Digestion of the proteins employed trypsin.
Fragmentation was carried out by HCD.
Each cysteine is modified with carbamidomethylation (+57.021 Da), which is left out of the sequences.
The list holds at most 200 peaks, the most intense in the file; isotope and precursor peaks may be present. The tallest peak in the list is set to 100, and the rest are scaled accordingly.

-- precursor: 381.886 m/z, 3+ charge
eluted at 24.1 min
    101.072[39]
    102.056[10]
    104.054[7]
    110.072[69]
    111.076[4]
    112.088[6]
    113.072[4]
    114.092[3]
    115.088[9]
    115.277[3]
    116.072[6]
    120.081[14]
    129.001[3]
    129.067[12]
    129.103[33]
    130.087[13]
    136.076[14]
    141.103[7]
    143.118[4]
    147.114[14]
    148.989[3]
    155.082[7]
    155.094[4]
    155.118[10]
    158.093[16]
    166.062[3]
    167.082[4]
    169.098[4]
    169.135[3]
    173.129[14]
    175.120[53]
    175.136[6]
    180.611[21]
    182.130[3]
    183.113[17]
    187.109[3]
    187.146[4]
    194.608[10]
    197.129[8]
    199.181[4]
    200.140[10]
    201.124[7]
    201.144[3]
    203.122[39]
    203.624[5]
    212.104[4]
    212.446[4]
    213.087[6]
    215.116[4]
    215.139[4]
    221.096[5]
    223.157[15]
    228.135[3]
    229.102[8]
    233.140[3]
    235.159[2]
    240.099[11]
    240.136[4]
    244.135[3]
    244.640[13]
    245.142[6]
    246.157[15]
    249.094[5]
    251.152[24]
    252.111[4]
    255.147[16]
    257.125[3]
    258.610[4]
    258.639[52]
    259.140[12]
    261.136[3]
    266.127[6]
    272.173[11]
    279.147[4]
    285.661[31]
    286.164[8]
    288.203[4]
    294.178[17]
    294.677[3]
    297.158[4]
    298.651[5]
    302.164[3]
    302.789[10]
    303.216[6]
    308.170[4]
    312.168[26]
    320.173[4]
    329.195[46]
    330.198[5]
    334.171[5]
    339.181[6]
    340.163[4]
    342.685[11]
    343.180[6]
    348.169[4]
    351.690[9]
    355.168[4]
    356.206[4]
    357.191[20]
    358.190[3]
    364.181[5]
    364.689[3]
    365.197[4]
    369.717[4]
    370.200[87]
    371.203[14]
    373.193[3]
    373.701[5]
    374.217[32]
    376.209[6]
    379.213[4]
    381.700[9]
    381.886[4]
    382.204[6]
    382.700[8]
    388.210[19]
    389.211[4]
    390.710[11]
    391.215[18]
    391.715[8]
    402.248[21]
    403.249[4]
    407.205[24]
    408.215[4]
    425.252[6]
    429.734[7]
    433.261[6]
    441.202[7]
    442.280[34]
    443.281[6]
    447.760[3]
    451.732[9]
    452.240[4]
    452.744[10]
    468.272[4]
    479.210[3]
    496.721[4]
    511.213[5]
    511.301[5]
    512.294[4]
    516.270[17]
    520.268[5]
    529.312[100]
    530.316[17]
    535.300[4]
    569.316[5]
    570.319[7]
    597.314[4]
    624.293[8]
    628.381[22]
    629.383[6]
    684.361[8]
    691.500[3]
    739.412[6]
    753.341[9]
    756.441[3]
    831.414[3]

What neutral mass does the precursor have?
1142.636 Da = 3 × (m/z − 1.00728).

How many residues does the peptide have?
Residue count: 10.

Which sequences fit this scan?
HIHQVSLGPR
Certainty: 99%

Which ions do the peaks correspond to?
- 101.072: imm Q
- 110.072: imm H
- 111.076: imm H iso1
- 112.088: imm R-NH3
- 155.082: int. GP
- 158.093: y1-NH3
- 169.098: int. VS-H2O
- 173.129: int. SL-CO
- 175.120: y1
- 183.113: int. SL-H2O
- 187.109: int. VS
- 194.608: b3++
- 200.140: int. QV-CO
- 201.124: int. SL
- 201.144: int. QV-CO iso1
- 223.157: a2
- 228.135: int. QV
- 233.140: b2-H2O
- 251.152: b2
- 255.147: y2-NH3
- 258.639: b4++
- 259.140: b4++ iso1
- 266.127: int. HQ
- 272.173: y2
- 308.170: b5++
- 312.168: y3-NH3
- 329.195: y3
- 330.198: y3 iso1
- 342.685: b6-H2O++
- 343.180: b6-NH3++
- 351.690: b6++
- 365.197: int. HQV
- 369.717: y7-H2O++
- 370.200: b3-H2O
- 371.203: b3-H2O iso1
- 376.209: p-NH3+++
- 379.213: int. IHQ
- 381.886: p+++
- 388.210: b3
- 389.211: b3 iso1
- 425.252: y4-NH3
- 442.280: y4
- 443.281: y4 iso1
- 511.301: y5-H2O
- 516.270: b4
- 529.312: y5
- 530.316: y5 iso1
- 628.381: y6
- 629.383: y6 iso1
- 684.361: b6-H2O
- 739.412: y7-NH3
- 756.441: y7